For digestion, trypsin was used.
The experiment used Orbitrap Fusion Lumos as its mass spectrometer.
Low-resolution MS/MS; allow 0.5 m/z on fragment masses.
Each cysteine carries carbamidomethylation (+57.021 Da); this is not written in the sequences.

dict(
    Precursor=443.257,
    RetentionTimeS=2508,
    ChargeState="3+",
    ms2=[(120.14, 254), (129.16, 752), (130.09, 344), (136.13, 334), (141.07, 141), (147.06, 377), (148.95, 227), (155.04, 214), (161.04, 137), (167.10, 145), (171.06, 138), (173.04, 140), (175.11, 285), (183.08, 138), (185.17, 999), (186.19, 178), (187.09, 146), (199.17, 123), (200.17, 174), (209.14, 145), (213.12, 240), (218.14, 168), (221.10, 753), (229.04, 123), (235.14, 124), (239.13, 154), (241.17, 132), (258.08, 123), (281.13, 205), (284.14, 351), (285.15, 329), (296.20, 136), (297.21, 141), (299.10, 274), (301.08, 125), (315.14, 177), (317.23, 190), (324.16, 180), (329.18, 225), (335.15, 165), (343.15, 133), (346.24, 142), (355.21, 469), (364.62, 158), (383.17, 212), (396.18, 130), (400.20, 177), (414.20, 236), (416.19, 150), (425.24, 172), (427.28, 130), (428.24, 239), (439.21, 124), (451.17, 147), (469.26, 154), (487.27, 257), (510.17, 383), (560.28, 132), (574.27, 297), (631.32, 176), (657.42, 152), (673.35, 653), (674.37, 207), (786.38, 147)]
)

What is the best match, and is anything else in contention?
KAVSTLPADVQAK 99%

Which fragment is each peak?
129.16 -> y1-H2O, 147.06 -> y1, 299.10 -> b3, 487.27 -> b5, 428.24 -> y4-NH3, 329.18 -> y3-NH3, 631.32 -> y6, 200.17 -> b2 or y2-H2O, 218.14 -> y2, 364.62 -> y7++, 469.26 -> b5-H2O, 346.24 -> y3, 183.08 -> b2-NH3, 560.28 -> y5, 427.28 -> y4-H2O

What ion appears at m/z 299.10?
m/z 299.10 is identified as b3, representing the first 3 residues (KAV), charge 1+.